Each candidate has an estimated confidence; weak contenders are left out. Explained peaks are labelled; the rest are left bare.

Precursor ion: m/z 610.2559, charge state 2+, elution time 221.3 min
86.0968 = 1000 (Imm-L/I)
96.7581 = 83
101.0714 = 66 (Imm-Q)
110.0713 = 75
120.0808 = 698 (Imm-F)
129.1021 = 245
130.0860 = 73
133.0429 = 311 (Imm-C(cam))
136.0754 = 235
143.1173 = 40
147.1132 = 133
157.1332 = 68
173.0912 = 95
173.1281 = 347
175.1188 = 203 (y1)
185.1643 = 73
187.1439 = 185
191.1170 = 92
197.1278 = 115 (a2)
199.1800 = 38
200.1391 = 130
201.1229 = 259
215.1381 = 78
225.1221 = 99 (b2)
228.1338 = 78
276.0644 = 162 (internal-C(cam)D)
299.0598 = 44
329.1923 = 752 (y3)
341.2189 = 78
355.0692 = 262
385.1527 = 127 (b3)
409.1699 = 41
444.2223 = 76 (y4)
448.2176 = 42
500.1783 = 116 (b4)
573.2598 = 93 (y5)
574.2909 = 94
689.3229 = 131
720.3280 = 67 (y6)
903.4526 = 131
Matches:
1) (pyro)-QLC(cam)DFEDPGR, 99%
Monoisotopic mass: 1218.4975 Da; Backbone bonds with an ion: 7 of 9; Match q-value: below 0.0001; Protein match: MAM domain-containing protein (TRIADDRAFT_59475, B3S5U1); Residues: 696-705

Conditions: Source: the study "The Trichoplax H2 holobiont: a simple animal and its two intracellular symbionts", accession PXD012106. Sample source (organism): Trichoplax sp. H2. Sample conditions: material: whole animals. Digest: trypsin. Acquisition: HCD on Q Exactive.